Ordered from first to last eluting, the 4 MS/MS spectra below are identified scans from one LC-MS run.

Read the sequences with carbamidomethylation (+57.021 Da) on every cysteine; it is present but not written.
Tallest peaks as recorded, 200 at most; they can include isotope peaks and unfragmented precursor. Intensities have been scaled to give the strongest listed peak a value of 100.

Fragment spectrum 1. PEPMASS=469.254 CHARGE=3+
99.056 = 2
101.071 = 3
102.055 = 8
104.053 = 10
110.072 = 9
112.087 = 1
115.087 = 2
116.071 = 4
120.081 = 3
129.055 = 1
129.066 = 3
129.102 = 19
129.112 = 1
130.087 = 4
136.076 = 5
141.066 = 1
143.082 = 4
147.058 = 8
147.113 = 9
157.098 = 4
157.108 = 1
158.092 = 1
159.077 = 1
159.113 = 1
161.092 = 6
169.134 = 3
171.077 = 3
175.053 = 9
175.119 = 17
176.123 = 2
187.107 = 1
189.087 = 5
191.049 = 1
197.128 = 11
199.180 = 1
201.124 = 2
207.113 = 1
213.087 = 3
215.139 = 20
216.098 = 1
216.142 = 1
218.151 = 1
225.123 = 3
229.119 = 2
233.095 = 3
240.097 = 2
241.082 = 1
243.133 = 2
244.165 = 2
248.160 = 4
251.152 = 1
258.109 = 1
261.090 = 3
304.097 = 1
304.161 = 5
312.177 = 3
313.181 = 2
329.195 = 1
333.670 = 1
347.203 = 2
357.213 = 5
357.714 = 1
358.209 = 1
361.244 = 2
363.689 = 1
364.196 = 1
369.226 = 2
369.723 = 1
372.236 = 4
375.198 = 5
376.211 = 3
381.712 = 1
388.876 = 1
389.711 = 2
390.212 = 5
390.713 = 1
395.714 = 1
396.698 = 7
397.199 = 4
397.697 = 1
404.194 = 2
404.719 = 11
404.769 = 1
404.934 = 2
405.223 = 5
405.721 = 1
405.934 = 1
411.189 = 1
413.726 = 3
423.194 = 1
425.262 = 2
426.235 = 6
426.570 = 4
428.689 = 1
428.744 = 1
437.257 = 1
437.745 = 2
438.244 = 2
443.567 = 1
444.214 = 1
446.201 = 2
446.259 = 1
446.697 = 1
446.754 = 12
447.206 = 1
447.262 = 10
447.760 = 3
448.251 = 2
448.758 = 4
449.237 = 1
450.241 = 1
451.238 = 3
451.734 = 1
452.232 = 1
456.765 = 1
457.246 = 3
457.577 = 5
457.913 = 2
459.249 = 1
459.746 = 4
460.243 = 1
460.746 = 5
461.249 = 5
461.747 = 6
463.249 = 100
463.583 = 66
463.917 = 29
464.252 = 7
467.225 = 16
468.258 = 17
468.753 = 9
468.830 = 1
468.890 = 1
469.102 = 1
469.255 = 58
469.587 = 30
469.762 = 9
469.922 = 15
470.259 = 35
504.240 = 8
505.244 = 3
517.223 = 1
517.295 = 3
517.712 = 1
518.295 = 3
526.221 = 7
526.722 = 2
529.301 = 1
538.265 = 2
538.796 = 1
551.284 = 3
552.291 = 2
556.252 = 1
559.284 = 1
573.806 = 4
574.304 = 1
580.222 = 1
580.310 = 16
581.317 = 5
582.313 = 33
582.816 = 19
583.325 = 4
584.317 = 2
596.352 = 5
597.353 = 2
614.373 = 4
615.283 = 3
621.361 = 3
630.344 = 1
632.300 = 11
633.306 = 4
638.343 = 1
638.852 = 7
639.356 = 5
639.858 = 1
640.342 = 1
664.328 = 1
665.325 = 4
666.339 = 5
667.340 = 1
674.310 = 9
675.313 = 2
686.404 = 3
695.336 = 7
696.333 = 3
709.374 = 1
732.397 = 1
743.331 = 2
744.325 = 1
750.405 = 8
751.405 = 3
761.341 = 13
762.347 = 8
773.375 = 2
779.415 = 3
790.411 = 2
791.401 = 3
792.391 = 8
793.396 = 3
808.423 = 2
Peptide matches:
1. ELSRKPDIYER, very strong
PTMs: none | Formula: C61H100N18O20 | Calculated monoisotopic mass: 1404.7361 Da | Intensity explained: 52%
Annotation: [(102.055, "a1"), (112.087, "Imm-R-NH3"), (129.112, "Imm-R"), (136.076, "Imm-Y"), (157.108, "y1-H2O"), (158.092, "y1-NH3"), (175.119, "y1"), (176.123, "y1 13C"), (201.124, "internal-LS"), (213.087, "internal-PD"), (215.139, "a2"), (216.142, "a2 13C"), (225.123, "b2-H2O"), (229.119, "internal-DI"), (243.133, "b2"), (304.161, "y2"), (347.203, "b6-H2O++"), (372.236, "internal-SRK"), (396.698, "y6++"), (397.199, "y6++ 13C"), (397.697, "y6++ 13C2"), (404.719, "b7-H2O++"), (405.223, "b7-H2O++ 13C"), (405.721, "b7-H2O++ 13C2"), (413.726, "b7++"), (460.746, "y7++"), (461.249, "y7++ 13C"), (463.249, "p-H2O+++"), (463.583, "p-H2O+++ 13C"), (463.917, "p-H2O+++ 13C2"), (464.252, "p-H2O+++ 13C3"), (467.225, "y3"), (469.255, "p+++"), (469.587, "p+++ 13C"), (469.922, "p+++ 13C2"), (538.796, "y8++"), (580.310, "y4"), (581.317, "y4 13C"), (582.313, "y9++"), (582.816, "y9++ 13C"), (596.352, "b5-H2O"), (597.353, "b5-H2O 13C"), (630.344, "y10-NH3++"), (638.852, "y10++"), (639.356, "y10++ 13C"), (639.858, "y10++ 13C2"), (695.336, "y5"), (792.391, "y6"), (793.396, "y6 13C")]

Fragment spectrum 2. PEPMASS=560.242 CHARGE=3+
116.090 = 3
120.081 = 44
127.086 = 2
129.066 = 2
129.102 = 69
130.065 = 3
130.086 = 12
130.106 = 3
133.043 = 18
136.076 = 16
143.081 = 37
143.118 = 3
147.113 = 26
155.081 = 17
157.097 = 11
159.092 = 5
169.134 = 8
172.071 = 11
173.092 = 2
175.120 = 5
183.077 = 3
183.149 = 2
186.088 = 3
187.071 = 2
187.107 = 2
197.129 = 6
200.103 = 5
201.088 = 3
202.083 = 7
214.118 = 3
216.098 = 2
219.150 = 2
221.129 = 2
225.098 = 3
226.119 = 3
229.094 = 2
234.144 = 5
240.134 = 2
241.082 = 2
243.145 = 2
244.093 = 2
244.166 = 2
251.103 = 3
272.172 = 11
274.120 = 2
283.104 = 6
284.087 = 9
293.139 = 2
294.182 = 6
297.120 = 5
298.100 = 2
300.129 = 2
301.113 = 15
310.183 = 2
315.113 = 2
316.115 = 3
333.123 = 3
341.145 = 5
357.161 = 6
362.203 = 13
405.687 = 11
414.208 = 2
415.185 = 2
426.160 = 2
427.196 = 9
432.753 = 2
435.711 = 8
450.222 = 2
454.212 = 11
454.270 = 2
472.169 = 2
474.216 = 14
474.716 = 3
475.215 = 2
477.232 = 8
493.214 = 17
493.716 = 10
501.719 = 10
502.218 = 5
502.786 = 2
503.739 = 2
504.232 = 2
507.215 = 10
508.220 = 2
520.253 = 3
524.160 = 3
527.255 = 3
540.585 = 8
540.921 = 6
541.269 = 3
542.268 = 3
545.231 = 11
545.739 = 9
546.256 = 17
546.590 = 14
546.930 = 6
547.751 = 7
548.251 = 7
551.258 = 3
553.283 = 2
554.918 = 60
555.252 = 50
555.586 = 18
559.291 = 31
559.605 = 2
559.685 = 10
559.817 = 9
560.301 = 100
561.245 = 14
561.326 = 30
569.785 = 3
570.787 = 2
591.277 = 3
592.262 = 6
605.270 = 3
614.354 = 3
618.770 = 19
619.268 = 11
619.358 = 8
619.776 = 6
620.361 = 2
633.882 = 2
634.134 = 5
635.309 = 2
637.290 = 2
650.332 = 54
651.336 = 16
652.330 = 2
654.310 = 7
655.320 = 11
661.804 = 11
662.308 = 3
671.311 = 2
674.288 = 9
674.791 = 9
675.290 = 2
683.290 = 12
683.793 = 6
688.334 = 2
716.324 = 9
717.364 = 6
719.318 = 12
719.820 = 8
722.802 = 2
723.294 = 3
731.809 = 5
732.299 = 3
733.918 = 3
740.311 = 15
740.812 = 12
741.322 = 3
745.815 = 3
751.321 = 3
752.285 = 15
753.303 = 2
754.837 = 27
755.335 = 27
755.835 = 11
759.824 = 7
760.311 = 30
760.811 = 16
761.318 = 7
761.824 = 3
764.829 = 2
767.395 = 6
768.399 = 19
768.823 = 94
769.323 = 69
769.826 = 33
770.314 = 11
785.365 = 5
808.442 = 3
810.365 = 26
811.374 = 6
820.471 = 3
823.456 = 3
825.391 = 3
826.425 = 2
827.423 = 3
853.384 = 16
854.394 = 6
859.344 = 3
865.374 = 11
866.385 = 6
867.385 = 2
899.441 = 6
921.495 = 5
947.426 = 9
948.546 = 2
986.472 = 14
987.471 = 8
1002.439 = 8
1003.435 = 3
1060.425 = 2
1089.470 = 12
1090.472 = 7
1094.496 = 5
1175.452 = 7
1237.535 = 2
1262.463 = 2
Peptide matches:
1. (+43.01)-VGNEFSHLCDDSQK, very strong
PTMs: carbamylation on the N-terminus | Formula: C68H103N21O27S | Calculated monoisotopic mass: 1677.7053 Da | Intensity explained: 37%
Annotation: [(120.081, "Imm-F"), (129.102, "y1-H2O"), (130.086, "y1-NH3"), (130.106, "y1-H2O 13C"), (133.043, "Imm-C(cam)"), (143.081, "b1"), (147.113, "y1"), (173.092, "y3-NH3++"), (200.103, "b2"), (283.104, "internal-GNE-H2O"), (297.120, "b3-NH3"), (301.113, "internal-GNE"), (362.203, "y3"), (426.160, "b4-NH3"), (477.232, "y4"), (501.719, "y8++"), (502.218, "y8++ 13C"), (545.231, "y9++"), (592.262, "y5"), (618.770, "y10++"), (619.268, "y10++ 13C"), (674.288, "y11-H2O++"), (674.791, "y11-H2O++ 13C"), (675.290, "y11-H2O++ 13C2"), (683.290, "y11++"), (683.793, "y11++ 13C"), (740.311, "y12++"), (740.812, "y12++ 13C"), (752.285, "y6"), (759.824, "y13-H2O++"), (760.311, "y13-NH3++"), (760.811, "y13-NH3++ 13C"), (761.318, "y13-NH3++ 13C2"), (761.824, "y13-NH3++ 13C3"), (768.823, "y13++"), (769.323, "y13++ 13C"), (769.826, "y13++ 13C2"), (865.374, "y7"), (866.385, "y7 13C"), (867.385, "y7 13C2"), (1002.439, "y8"), (1003.435, "y8 13C"), (1089.470, "y9"), (1090.472, "y9 13C")]

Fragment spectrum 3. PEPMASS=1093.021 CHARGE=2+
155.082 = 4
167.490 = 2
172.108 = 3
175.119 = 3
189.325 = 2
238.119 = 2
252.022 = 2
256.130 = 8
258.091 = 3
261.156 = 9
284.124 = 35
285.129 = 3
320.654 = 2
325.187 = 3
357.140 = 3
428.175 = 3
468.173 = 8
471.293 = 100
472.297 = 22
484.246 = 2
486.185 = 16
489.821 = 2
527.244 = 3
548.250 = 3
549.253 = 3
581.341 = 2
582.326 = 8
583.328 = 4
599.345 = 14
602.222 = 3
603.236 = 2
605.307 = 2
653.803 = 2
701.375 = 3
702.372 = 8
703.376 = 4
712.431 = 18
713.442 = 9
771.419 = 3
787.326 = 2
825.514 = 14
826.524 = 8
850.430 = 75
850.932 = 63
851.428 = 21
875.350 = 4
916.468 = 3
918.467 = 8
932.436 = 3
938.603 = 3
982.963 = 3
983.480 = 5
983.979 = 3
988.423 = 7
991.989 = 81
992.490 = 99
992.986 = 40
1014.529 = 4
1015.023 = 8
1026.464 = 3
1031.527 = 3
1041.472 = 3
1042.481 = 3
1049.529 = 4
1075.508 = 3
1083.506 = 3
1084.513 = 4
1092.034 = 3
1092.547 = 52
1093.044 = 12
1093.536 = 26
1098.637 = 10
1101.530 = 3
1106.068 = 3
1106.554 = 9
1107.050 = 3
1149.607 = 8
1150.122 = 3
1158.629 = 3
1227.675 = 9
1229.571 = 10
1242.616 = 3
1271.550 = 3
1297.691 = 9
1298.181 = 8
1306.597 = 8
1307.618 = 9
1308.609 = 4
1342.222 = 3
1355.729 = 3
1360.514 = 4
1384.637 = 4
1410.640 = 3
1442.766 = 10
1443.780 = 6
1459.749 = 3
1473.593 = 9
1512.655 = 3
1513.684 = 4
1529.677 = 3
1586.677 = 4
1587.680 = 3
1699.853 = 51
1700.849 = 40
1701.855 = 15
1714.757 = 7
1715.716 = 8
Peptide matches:
1. DSPGEPCSQECIILQPLNK, very strong
PTMs: only the fixed ones | Formula: C91H149N25O33S2 | Calculated monoisotopic mass: 2184.0191 Da | Intensity explained: 71%
Annotation: [(155.082, "internal-PG"), (258.091, "internal-PC"), (261.156, "y2"), (284.124, "internal-PGE"), (285.129, "internal-PGE 13C"), (325.187, "internal-PLN"), (357.140, "b4"), (468.173, "b5-H2O"), (471.293, "y4"), (472.297, "y4 13C"), (486.185, "b5"), (582.326, "y5-NH3"), (583.328, "y5-NH3 13C"), (599.345, "y5"), (602.222, "internal-PCSQE"), (712.431, "y6"), (825.514, "y7"), (826.524, "y7 13C"), (850.430, "y14++"), (850.932, "y14++ 13C"), (851.428, "y14++ 13C2"), (938.603, "y8"), (983.480, "y17-NH3++"), (983.979, "y17-NH3++ 13C"), (991.989, "y17++"), (992.490, "y17++ 13C"), (992.986, "y17++ 13C2"), (1084.513, "p-NH3++"), (1098.637, "y9"), (1227.675, "y10"), (1355.729, "y11"), (1360.514, "b12"), (1442.766, "y12"), (1443.780, "y12 13C"), (1473.593, "b13"), (1586.677, "b14"), (1587.680, "b14 13C"), (1699.853, "y14"), (1700.849, "y14 13C"), (1701.855, "y14 13C2"), (1714.757, "b15")]

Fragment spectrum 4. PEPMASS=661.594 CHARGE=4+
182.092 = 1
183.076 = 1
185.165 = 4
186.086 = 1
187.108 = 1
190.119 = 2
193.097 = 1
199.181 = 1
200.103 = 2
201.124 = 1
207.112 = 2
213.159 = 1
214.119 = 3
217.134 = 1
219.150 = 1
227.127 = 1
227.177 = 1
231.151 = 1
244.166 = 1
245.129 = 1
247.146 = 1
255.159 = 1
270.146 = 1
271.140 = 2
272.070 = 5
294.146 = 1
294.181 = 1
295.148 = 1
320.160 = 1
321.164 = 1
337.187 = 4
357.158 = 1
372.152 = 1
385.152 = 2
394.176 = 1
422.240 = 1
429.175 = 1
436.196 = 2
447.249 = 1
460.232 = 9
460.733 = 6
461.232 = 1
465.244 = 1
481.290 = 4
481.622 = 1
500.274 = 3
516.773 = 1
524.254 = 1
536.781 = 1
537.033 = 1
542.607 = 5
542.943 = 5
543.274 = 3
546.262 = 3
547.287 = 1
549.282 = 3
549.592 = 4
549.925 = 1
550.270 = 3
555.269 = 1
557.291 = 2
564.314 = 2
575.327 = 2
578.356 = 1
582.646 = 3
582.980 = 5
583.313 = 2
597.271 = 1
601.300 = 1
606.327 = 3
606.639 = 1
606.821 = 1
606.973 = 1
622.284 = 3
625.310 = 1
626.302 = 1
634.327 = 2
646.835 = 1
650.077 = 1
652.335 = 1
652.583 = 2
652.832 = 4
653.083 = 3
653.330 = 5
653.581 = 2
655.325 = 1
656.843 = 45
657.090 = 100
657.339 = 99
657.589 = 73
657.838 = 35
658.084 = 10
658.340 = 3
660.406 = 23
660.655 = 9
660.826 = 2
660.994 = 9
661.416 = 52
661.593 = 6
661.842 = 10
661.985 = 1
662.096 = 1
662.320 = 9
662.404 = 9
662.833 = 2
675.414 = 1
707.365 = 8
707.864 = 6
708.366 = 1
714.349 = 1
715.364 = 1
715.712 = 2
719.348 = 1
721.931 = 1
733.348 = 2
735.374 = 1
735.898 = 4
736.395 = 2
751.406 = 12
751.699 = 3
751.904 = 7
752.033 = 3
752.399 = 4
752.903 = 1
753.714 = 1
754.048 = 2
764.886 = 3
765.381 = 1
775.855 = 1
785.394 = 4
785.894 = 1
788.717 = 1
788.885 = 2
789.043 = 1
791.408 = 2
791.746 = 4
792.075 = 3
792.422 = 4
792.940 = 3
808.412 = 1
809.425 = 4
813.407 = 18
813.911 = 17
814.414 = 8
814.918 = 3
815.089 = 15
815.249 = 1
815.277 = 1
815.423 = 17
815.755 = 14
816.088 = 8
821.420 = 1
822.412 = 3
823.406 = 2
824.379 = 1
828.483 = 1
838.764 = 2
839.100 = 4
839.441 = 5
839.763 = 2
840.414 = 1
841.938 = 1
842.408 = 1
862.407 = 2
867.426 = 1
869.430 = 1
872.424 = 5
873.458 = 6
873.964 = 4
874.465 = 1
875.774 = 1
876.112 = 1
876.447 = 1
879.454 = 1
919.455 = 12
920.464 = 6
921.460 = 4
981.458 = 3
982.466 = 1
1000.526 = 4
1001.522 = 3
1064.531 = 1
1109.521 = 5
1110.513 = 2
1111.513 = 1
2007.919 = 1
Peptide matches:
1. QAAIDRFSKPDSDRFVFLLCTR at M+1, strong
PTMs: only the fixed ones | Formula: C117H184N34O34S | Calculated monoisotopic mass: 2641.3435 Da | Intensity explained: 57%
Annotation: [(182.092, "b2-H2O"), (183.076, "b2-NH3"), (199.181, "internal-LL-CO"), (200.103, "b2"), (219.150, "internal-FV-CO"), (227.177, "internal-LL"), (247.146, "internal-FV"), (271.140, "b3"), (436.196, "y3"), (500.274, "b9-H2O++"), (542.607, "y13+++"), (542.943, "y13+++ 13C"), (543.274, "y13+++ 13C2"), (549.282, "y4"), (606.327, "y9++"), (655.325, "y10-NH3++"), (656.843, "p-H2O++++"), (657.090, "p-NH3++++"), (657.339, "p-NH3++++ 13C"), (657.589, "p-NH3++++ 13C2"), (657.838, "p-NH3++++ 13C3"), (707.365, "y11++"), (707.864, "y11++ 13C"), (708.366, "y11++ 13C2"), (715.364, "y17+++"), (753.714, "y18+++"), (754.048, "y18+++ 13C"), (764.886, "y12++"), (765.381, "y12++ 13C"), (785.394, "b7-NH3"), (791.408, "y19+++"), (791.746, "y19+++ 13C"), (792.075, "y19+++ 13C2"), (809.425, "y6"), (813.407, "y13++"), (813.911, "y13++ 13C"), (814.414, "y13++ 13C2"), (814.918, "y13++ 13C3"), (815.089, "y20+++"), (815.423, "y20+++ 13C"), (815.755, "y20+++ 13C2"), (816.088, "y20+++ 13C3"), (823.406, "b21+++"), (838.764, "y21+++"), (839.100, "y21+++ 13C"), (839.441, "y21+++ 13C2"), (872.424, "b8-NH3"), (1000.526, "b9-NH3"), (1001.522, "b9-NH3 13C")]

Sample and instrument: The sample was obtained from Homo sapiens. Sample details: strain: U2OS; treatment: untreated; time: 0 h; extract: His10-SUMO-2 conjugate purification (denaturing). Protein cleavage by trypsin. Dissociation method: HCD.